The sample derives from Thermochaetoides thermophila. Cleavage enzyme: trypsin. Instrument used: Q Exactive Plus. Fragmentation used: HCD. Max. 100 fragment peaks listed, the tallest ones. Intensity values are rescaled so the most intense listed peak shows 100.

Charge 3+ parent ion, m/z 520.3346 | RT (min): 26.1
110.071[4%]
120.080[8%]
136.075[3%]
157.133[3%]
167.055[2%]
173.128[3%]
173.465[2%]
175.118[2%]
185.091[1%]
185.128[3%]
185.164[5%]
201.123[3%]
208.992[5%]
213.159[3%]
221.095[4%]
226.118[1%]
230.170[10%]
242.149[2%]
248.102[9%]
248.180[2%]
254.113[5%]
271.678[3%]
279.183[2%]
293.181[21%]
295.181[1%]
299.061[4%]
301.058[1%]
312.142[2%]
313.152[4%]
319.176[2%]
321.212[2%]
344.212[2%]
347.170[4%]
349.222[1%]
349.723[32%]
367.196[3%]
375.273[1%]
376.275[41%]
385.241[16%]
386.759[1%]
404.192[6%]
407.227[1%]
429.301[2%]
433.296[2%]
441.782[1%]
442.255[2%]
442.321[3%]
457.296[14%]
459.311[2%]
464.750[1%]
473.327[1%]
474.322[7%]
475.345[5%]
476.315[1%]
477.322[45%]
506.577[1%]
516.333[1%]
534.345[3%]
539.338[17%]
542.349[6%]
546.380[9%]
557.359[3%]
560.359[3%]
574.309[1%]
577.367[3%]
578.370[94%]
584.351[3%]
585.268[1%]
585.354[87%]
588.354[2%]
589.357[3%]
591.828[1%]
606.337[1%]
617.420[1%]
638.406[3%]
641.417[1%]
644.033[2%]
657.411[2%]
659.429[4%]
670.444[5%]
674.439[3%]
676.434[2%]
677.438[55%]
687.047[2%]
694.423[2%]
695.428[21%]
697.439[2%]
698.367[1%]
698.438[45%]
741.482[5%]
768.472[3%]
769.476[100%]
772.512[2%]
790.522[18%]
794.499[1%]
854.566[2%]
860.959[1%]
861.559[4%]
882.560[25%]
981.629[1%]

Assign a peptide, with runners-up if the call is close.
#1 (+229.16)-GGLQLAIVTTK(+229.16) (99%)

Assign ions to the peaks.
- y1, 376.275
- y2, 477.322
- y3, 578.370
- y4, 677.438
- y5, 790.522
- y6, 861.559
- b2, 344.212
- b3, 457.296
- b4, 585.354
- b5, 698.438
- b6, 769.476
- b7, 882.560
- b8, 981.629
- y2-H2O, 459.311
- y3-H2O, 560.359
- y4-H2O, 659.429
- y5-H2O, 772.512
- y5-H2O^2, 386.759
- a3, 429.301
- a4, 557.359
- a5, 670.444
- a6, 741.482
- a7, 854.566
- internal-LA-CO, 157.133
- internal-VT-CO, 173.128
- internal-LA, 185.128
- internal-IV-CO, 185.164
- internal-VT, 201.123
- internal-IV, 213.159
- internal-LQ, 242.149
- internal-AIVT, 385.241
- whole tag, 230.170

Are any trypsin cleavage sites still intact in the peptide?
No missed sites.

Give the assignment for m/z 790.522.
m/z: 790.522 | Ion: y5 | Description: the last 5 residues (IVTTK), charge 1+

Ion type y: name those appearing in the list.
y1, y2, y3, y4, y5 and y6.

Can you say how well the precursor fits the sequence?
The error is -2.6 ppm relative to the theoretical m/z of 520.3359.